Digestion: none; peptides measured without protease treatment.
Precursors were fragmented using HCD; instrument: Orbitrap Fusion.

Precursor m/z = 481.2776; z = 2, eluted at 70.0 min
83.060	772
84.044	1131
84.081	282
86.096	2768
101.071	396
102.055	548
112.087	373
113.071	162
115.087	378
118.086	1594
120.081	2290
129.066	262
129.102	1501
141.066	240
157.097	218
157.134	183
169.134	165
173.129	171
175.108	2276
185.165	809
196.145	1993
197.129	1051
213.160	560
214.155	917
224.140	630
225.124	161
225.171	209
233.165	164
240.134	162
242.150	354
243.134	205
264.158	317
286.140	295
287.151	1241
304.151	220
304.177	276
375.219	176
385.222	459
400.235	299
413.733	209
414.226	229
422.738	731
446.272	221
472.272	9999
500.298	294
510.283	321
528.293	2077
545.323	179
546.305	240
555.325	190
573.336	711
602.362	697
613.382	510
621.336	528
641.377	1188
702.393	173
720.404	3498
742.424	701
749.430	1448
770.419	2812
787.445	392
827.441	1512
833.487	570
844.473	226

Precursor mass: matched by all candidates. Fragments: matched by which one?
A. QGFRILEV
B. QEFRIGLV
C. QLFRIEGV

C fits best.

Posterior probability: 99%
Annotated peaks: 84.044 (Imm-E-H2O) | 86.096 (Imm-L/I) | 101.071 (a1) | 102.055 (Imm-E) | 112.087 (Imm-R-NH3) | 118.086 (y1) | 120.081 (Imm-F) | 157.097 (y2-H2O) | 175.108 (y2) | 214.155 (a2) | 224.140 (b2-H2O) | 225.124 (b2-NH3) | 242.150 (b2) | 243.134 (int. IE) | 264.158 (b4-H2O^2) | 286.140 (y3-H2O) | 304.151 (y3) | 304.177 (int. FR) | 385.222 (b6-H2O^2) | 413.733 (b7-H2O^2) | 414.226 (b7-NH3^2) | 422.738 (b7^2) | 472.272 (prec-H2O^2) | 528.293 (b4-NH3) | 545.323 (b4) | 546.305 (int. FRIE) | 555.325 (y5-H2O) | 573.336 (y5) | 641.377 (b5-NH3) | 702.393 (y6-H2O) | 720.404 (y6) | 770.419 (b6-NH3) | 787.445 (b6) | 827.441 (b7-NH3) | 833.487 (y7) | 844.473 (b7)